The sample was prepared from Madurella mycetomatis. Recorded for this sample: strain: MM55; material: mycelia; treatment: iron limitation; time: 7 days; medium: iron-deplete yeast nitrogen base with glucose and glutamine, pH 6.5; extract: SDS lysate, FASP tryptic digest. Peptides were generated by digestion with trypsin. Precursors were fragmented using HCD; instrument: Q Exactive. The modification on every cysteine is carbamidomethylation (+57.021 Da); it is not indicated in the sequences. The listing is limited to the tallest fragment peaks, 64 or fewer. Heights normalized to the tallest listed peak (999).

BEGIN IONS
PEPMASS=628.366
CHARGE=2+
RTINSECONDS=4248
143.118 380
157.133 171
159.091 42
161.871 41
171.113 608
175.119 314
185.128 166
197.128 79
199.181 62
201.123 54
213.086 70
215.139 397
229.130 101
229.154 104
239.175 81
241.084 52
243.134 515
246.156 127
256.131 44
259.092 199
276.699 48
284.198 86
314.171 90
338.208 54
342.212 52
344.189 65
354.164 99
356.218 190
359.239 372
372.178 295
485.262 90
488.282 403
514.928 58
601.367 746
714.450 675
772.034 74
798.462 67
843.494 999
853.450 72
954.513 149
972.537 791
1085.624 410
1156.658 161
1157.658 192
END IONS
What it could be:
1. VALEEIIEIAR, near certain, 99%
Formula: C56H98N14O18; Calculated mass: 1254.7184 Da; Explained intensity: 89%; Cleavages seen: 10 of 10; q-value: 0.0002; From protein: 60S ribosomal protein L12 (MMYC01_205843, A0A175W4X8); Organism: Madurella mycetomatis; Observed mass: 1254.717 Da; Residues the ladder does not order: none
Interpreted peaks: a2 (143.12) | internal-AL-CO (157.13) | b2 (171.11) | y1 (175.12) | internal-AL (185.13) | internal-LE-CO (215.14) | y2-NH3 (229.13) | internal-EE-H2O (241.08) | internal-LE (243.13) | y2 (246.16) | internal-EE (259.09) | b3 (284.20) | internal-ALE (314.17) | internal-EII-H2O (338.21) | y3-NH3 (342.21) | internal-LEE-H2O (354.16) | internal-EII (356.22) | y3 (359.24) | internal-LEE (372.18) | internal-LEEI (485.26) | y4 (488.28) | y5 (601.37) | y6 (714.45) | y7 (843.49) | y8 (972.54) | y9 (1085.62) | y10 (1156.66) | y10 M+1 (1157.66)